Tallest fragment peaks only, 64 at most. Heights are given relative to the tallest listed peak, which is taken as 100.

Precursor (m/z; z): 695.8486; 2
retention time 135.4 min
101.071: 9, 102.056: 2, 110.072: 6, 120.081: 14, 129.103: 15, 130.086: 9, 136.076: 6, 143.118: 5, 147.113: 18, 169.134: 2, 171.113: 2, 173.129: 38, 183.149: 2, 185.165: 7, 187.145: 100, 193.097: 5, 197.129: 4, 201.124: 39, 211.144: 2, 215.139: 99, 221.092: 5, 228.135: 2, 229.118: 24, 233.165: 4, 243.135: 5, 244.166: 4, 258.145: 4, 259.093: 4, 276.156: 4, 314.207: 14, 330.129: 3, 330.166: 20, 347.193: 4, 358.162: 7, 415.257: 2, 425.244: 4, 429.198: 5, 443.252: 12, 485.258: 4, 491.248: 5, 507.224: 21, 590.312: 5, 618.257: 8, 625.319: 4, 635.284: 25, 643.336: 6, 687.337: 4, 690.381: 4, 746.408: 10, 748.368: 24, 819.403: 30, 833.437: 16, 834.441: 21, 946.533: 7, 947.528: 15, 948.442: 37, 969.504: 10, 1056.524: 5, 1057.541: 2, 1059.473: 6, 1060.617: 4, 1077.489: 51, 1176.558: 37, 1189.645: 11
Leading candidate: TLVEEAIQC[Carbamidomethyl]AEK
Assignment confidence: 0.99
Modifications: carbamidomethylation on C9 | Formula: C58H99N15O22S | Precursor error: +1.2 ppm | Bond coverage: 10 of 11 | From protein: Enoyl-CoA hydratase, mitochondrial (ECHS1, P30084)
Marked peaks:
147.113	y1
276.156	y2
347.193	y3
507.224	y4
635.284	y5
748.368	y6
819.403	y7
948.442	y8
1077.489	y9
1176.558	y10
215.139	b2
314.207	b3
443.252	b4
643.336	b6
129.103	y1-H2O
130.086	y1-NH3
258.145	y2-H2O
330.166	y3-NH3
618.257	y5-NH3
1059.473	y9-H2O
197.129	b2-H2O
425.244	b4-H2O
625.319	b6-H2O
187.145	a2
415.257	a4
687.337	parent-NH3(2+)
201.124	int. VE-CO
229.118	int. VE
259.093	int. EE
330.129	int. EEA
358.162	int. VEE
429.198	int. VEEA
101.071	imm Q
102.056	imm E

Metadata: organism=Homo sapiens. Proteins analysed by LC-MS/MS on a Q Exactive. Note that fragmentation was by HCD.